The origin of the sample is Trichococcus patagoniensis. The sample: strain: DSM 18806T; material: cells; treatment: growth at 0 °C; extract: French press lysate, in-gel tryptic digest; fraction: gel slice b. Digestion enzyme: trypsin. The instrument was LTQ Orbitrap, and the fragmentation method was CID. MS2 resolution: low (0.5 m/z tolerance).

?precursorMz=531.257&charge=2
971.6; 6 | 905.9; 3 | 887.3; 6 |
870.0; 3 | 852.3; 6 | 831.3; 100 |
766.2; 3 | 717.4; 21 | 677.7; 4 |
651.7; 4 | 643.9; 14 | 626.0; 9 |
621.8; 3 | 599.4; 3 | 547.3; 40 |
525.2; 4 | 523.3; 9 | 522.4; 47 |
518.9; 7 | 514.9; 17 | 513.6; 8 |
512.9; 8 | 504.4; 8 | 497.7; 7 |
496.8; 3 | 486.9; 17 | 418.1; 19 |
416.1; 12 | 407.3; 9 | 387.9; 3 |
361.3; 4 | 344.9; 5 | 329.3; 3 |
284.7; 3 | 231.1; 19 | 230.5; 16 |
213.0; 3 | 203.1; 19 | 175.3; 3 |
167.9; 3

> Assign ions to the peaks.
y2 361.3, y3 418.1, y4 547.3, y6 717.4, y7 831.3, y7^2 416.1, b2 231.1, b3 344.9, b8 887.3, y7-18^2 407.3, b2-18 213.0, a2 203.1, precursor-18^2 522.4

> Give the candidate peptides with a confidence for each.
TENGIEGWR - 99%

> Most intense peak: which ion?
m/z 831.3 is labelled y7, which refers to the last 7 residues (NGIEGWR), charge 1+.

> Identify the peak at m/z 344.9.
The peak at m/z 344.9 is assigned to b3, which represents the first 3 residues (TEN), charge 1+.

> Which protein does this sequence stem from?
1,4-alpha-glucan branching enzyme GlgB (glgB, A0A2T5IN37), residues 36 to 44.